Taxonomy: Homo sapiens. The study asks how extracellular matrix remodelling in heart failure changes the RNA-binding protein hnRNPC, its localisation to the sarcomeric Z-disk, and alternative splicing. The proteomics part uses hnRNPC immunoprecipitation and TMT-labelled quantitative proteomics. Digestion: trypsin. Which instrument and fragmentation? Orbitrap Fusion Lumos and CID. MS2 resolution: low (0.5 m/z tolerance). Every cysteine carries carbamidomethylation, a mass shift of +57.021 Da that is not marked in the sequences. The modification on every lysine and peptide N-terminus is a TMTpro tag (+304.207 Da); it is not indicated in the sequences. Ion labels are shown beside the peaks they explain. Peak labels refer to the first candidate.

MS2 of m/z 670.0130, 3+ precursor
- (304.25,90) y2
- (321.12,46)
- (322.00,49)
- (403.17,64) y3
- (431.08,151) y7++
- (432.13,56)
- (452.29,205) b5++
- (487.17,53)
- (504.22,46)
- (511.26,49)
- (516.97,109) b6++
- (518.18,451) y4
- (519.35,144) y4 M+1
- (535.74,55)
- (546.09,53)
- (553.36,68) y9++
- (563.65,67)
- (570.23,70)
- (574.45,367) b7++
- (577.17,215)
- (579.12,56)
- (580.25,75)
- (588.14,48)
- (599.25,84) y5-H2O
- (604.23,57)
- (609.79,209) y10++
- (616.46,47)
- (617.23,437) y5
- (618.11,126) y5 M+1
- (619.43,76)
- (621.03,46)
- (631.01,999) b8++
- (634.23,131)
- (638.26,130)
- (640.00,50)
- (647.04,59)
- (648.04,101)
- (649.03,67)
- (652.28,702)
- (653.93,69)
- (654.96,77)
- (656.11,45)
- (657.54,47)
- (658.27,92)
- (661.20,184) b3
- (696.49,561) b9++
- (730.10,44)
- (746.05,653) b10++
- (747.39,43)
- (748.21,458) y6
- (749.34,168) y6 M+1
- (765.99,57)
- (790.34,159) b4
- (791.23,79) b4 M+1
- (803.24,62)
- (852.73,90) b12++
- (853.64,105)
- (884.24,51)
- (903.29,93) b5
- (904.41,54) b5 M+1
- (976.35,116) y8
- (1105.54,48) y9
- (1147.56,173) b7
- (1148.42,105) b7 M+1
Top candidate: LQN(deam)EIEDLMVDVER
Conf.: 90%
Other candidates: LQ(deam)NEIEDLMVDVER (prob. 10%)
The doubt is over which residue is modified.
Molecular formula: C79[13C]7H143N19[15N]2O31S | Precursor mass error: +0.8 ppm | Intensity explained: 68% | Backbone bonds with an ion: 10 of 13 | Observed mass: 2007.017 Da